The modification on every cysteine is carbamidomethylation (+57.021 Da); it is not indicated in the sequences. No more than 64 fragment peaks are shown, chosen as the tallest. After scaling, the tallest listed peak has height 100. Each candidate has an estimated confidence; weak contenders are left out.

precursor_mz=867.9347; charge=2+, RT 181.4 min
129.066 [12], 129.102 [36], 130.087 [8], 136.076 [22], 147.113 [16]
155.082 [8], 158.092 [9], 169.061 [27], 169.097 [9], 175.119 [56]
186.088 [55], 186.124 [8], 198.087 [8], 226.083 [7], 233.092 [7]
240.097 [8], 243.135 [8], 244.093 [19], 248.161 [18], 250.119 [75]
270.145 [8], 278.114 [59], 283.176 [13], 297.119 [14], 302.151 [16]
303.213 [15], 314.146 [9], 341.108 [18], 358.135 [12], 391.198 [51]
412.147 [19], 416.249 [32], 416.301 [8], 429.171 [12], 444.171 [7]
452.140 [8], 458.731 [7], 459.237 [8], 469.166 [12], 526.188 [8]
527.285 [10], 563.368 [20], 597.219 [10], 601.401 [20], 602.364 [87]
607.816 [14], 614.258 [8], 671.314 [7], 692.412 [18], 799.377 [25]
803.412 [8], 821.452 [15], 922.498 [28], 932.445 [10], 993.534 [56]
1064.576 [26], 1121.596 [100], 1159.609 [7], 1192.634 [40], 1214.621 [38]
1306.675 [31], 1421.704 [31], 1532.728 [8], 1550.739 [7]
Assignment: GQQDNAGAATEEFIKR (0.99)
Modified residues: none
Chemical formula: C72H115N23O27
Matched intensity: 48%
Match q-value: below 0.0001
From protein: Fructose-bisphosphate aldolase (ALDOC, A0ABI7ZFD5)
Position in protein: 288-303
Organism: Felis catus
Precursor neutral mass: 1733.855 Da
Fragment ions: {"129.066": "internal AG", "158.092": "a2", "169.061": "b2-NH3", "175.119": "y1", "186.088": "b2", "244.093": "internal QD", "297.119": "b3-NH3", "303.213": "y2", "314.146": "b3", "358.135": "internal QDN", "412.147": "b4-NH3", "416.301": "y3", "429.171": "b4", "526.188": "b5-NH3", "563.368": "y4", "614.258": "b6", "692.412": "y5", "821.452": "y6", "922.498": "y7", "993.534": "y8", "1064.576": "y9", "1121.596": "y10", "1192.634": "y11", "1306.675": "y12", "1421.704": "y13", "1532.728": "y14-NH3"}
Probable second peptide in the scan: NYLEPGKECVQPATK/2 at m/z 867.44, with y1 147.113, y2 248.161, b2 278.114, b3 391.198, y4 416.249, y7 803.412, y11 1214.621

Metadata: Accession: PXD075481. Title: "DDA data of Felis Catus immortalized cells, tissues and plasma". Sample organism: Felis catus. Sample details: material: brain tissue; health: healthy. Peptides were generated by digestion with trypsin. Spectra were acquired by HCD fragmentation; the instrument was Q Exactive HF.